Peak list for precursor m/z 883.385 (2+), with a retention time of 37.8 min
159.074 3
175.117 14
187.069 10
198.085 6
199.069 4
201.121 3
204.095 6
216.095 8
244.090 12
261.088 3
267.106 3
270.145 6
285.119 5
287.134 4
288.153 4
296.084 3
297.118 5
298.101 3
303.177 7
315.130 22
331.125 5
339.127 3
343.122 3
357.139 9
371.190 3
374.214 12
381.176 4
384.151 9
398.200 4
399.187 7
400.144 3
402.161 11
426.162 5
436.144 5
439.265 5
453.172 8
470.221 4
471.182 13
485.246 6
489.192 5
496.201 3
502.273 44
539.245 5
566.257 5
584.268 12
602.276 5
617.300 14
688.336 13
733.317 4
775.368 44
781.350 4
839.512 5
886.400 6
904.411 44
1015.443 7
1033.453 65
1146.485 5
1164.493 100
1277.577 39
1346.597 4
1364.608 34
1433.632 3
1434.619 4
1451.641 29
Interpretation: ADQSSLMEESADQAQR - 99%
Modifications: none
Monoisotopic mass: 1764.7585 Da
Neutral mass: 1764.755 Da
Stretches of unproven order: A1-D2
Peak identities: {"a2": 159.074, "y1": 175.117, "b2": 187.069, "QS-H2O internal": 198.085, "SL internal": 201.121, "QS internal": 216.095, "DQ internal": 244.090, "ME internal": 261.088, "SSL-H2O internal": 270.145, "a3": 287.134, "SSL internal": 288.153, "b3-H2O": 297.118, "b3-NH3": 298.101, "y2": 303.177, "b3": 315.130, "DQS internal": 331.125, "y3": 374.214, "b4-H2O": 384.151, "b4": 402.161, "b5-H2O": 471.182, "y4-NH3": 485.246, "b5": 489.192, "y4": 502.273, "b6-H2O": 584.268, "b6": 602.276, "y5": 617.300, "y6": 688.336, "b7": 733.317, "y7": 775.368, "y14-H2O(2+)": 781.350, "y8-H2O": 886.400, "y8": 904.411, "y9-H2O": 1015.443, "y9": 1033.453, "y10-H2O": 1146.485, "y10": 1164.493, "y11": 1277.577, "y12-H2O": 1346.597, "y12": 1364.608, "y13-H2O": 1433.632, "y13-NH3": 1434.619, "y13": 1451.641}

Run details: The biological material was derived from Homo sapiens. Sample details: clinical group: histologically normal; time: adult; material: B cells; extract: basic reversed-phase peptide fractionation; method: basic reversed-phase fractionation, LTQ Orbitrap Elite; fraction: 12. Fragmentation used: HCD.